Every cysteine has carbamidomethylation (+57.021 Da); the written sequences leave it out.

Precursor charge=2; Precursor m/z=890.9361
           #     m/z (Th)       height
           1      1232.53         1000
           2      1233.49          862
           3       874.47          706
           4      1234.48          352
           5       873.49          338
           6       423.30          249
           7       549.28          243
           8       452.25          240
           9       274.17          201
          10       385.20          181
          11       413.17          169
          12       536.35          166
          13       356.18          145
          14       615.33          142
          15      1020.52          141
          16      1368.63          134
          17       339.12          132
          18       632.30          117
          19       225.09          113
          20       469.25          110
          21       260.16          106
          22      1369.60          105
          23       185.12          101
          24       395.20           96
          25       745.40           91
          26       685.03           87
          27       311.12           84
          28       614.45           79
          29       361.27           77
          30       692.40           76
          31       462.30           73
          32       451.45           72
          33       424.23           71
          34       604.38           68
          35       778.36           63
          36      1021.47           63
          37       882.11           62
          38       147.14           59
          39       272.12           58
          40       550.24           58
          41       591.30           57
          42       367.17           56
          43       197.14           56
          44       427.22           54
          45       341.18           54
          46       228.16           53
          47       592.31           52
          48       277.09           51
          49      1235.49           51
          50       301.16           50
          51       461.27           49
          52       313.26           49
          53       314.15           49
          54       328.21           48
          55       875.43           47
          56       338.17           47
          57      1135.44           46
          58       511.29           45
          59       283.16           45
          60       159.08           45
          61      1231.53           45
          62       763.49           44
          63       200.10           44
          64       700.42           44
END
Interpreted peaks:
y1 185.12
y2 314.15
y3 427.22
y5 615.33
y6 778.36
y8 1020.52
y9 1135.44
y10 1232.53
y11 1368.63
y11^2 685.03
b4 413.17
b5 549.28
y7-17 874.47
b4-18 395.20
a4 385.20
y7-18 or b8-17 873.49
p-18^2 882.11
b5 isotope 550.24
y7-17 isotope 875.43
y8 isotope 1021.47
y10 isotope 1233.49
y11 isotope 1369.60
Sequences that fit: {"STSHK[Label:13C(6)15N(2)]PDEIYGMIER[Label:13C(6)15N(4)]": 0.99}
PTMs: a heavy SILAC label on K5 and a heavy SILAC label on R15 | Formula: C63[13C]12H119N15[15N]6O26S | Calculated mass: 1779.8581 Da | Precursor error: -0.2 ppm | Share of listed intensity explained: 56% | From protein: N(6)-adenosine-methyltransferase catalytic subunit METTL3 (METTL3, Q86U44) | Protein positions: 509-523 | Taxon: Homo sapiens | Measured neutral mass: 1779.858 Da | Order not fixed by the main ion series: S1-H4, E8-I9, G11-M12

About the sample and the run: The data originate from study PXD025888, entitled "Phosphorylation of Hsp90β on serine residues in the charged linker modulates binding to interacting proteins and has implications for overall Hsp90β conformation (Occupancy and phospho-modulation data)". The sample is from Homo sapiens. MS/MS acquired on Orbitrap Fusion. Fragments were measured at unit resolution, so match them within 0.5 m/z.